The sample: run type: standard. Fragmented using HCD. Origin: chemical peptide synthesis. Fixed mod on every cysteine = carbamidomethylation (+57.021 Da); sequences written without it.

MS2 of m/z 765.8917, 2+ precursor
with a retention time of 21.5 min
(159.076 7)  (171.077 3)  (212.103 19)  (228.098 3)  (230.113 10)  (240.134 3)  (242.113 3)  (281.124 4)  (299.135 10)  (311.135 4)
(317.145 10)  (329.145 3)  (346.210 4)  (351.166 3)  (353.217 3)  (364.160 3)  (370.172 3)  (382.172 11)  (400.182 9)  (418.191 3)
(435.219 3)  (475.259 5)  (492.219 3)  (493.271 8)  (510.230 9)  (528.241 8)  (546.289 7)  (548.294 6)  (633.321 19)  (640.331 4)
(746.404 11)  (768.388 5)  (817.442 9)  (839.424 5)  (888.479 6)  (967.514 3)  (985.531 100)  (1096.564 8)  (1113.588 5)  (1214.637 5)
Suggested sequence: ASASTQPAALSAEQAK [near certain, 99%]
Mods: none
Calculated monoisotopic mass: 1529.7686 Da
Precursor mass error: +0.2 ppm
Explained intensity: 80%
Bonds covered: 11 of 15
Precursor neutral mass: 1529.769 Da
Residues the ladder does not order: A1-S2, A12-E13, Q14-K16
Labelled peaks:
y3+: 346.210
y5+: 546.289
y6+: 633.321
y7+: 746.404
y8+: 817.442
y9+: 888.479
y10+: 985.531
y10++: 493.271
y11+: 1113.588
y12+: 1214.637
b2+: 159.076
b3+: 230.113
b4+: 317.145
b5+: 418.191
y10-H2O+: 967.514
y11-NH3+: 1096.564
y11-H2O++: 548.294
b3-H2O+: 212.103
b4-H2O+: 299.135
b5-H2O+: 400.182
b6-H2O+: 528.241
int(PAA): 240.134
int(AEQ-H2O): 311.135
int(AEQ): 329.145
int(PAAL): 353.217